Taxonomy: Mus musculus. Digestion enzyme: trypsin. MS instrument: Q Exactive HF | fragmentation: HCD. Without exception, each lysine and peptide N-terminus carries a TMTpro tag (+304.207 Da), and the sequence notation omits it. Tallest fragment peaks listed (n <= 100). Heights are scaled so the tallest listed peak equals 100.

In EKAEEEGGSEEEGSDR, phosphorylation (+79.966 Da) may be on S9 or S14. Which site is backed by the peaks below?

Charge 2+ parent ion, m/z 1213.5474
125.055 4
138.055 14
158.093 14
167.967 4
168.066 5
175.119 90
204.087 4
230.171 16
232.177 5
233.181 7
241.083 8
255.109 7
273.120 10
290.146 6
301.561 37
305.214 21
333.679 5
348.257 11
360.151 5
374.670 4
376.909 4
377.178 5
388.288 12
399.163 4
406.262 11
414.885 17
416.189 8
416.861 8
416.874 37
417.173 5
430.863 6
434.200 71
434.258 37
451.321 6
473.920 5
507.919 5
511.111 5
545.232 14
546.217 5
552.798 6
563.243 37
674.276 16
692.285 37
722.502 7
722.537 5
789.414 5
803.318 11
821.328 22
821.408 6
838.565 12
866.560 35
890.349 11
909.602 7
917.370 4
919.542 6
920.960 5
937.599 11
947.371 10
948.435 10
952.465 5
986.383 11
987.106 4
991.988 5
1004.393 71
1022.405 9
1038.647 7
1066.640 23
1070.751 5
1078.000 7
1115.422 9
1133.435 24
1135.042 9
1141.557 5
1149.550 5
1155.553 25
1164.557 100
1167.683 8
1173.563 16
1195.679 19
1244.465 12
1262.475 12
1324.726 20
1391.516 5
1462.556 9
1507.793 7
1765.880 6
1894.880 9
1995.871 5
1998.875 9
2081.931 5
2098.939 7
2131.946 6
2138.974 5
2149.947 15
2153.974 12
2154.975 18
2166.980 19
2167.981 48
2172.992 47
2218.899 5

There is a fit between y4 at 434.200, y5 at 563.243 and y6 at 692.285 and S9, and none between y4 at 434.200, y5 at 563.243 and y6 at 692.285 and S14. The location is S9: EKAEEEGGS(ph)EEEGSDR.

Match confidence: 99%
Assignments: y1 = 175.119 | y2 = 290.146 | y3 = 377.178 | y4 = 434.200 | y5 = 563.243 | y6 = 692.285 | y7 = 821.328 | b1 = 434.258 | b2 = 866.560 | b3 = 937.599 | b4 = 1066.640 | b5 = 1195.679 | b6 = 1324.726 | y1-17 = 158.093 | y2-17 = 273.120 | y3-17 = 360.151 | y4-18 = 416.189 | y4-17 = 417.173 | y5-18 = 545.232 | y5-17 = 546.217 | y6-18 = 674.276 | y7-18 = 803.318 | y8-98 = 890.349 | y9-98 = 947.371 | y10-98 = 1004.393 | y11-98 = 1133.435 | y12-98 = 1262.475 | y13-98 = 1391.516 | y14-98 = 1462.556 | b9-98 = 1507.793 | b11-98 = 1765.880 | a1 = 406.262 | a2 = 838.565 | a3 = 909.602 | a4 = 1038.647 | a5 = 1167.683 | p-98^2+ = 1164.557 | cleaved tag = 305.214